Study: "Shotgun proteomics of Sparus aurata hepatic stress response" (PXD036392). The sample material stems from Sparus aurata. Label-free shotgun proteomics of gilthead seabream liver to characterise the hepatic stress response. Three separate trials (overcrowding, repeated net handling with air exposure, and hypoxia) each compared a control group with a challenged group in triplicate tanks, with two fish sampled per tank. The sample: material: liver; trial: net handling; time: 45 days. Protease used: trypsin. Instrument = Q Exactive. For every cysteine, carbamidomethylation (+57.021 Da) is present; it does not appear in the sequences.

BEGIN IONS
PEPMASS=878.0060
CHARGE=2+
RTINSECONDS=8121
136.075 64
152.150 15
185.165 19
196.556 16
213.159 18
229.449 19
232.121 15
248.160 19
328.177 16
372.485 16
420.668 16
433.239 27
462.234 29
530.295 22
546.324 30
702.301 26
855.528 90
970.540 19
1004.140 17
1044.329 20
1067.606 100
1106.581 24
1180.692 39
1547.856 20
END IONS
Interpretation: YGIQILPDPVILGQTK - 0.99
Modified residues: none; Cleavages seen: 7 of 15; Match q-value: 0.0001; Protein's organism: Sparus aurata
Peak annotations: {"Imm-Y": 136.075, "VI-CO internal": 185.165, "VI internal": 213.159, "y2": 248.160, "y4": 433.239, "b4": 462.234, "y5": 546.324, "y8": 855.528, "y10": 1067.606, "y11": 1180.692}